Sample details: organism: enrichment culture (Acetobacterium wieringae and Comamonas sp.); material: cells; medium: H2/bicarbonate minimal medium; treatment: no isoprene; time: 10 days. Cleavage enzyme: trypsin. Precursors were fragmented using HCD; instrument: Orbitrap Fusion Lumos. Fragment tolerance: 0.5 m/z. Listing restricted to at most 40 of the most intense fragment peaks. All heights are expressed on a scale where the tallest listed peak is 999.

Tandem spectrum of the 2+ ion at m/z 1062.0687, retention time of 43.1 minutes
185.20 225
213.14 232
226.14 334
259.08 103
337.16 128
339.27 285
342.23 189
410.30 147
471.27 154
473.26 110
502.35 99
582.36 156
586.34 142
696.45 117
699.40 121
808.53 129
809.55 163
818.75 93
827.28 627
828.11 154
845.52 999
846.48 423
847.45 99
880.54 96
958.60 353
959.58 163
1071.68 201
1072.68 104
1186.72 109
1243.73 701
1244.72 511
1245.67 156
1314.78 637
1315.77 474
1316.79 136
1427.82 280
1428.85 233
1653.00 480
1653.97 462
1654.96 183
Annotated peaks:
- y_7+, 845.52
- y_11+, 1243.73
- y_12+, 1314.78
- y_15++, 827.28
- y_11+ M+1, 1244.72
- y_15+, 1653.00
- y_12+ M+1, 1315.77
- y_15+ M+1, 1653.97
- y_7+ M+1, 846.48
- y_8+, 958.60
- y_13+, 1427.82
- y_13+ M+1, 1428.85
- b_2+, 213.14
- a_2+, 185.20
- y_9+, 1071.68
- b_3+, 342.23
- y_8+ M+1, 959.58
- b_7+, 809.55
- b_4+, 471.27
- b_6+, 696.45
- y_10+, 1186.72
- y_9+ M+1, 1072.68
- y_4+, 502.35
- b_8+, 880.54
Candidates:
1. VIEEPQLAGDILPMDELLK (very strong, 99%)
Formula: C95H159N21O31S | Calculated monoisotopic mass: 2122.1232 Da | Cleavages seen: 11 of 18 | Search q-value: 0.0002 | Stretches of unproven order: V1-I2, P5-Q6, P13-D15, E16-K19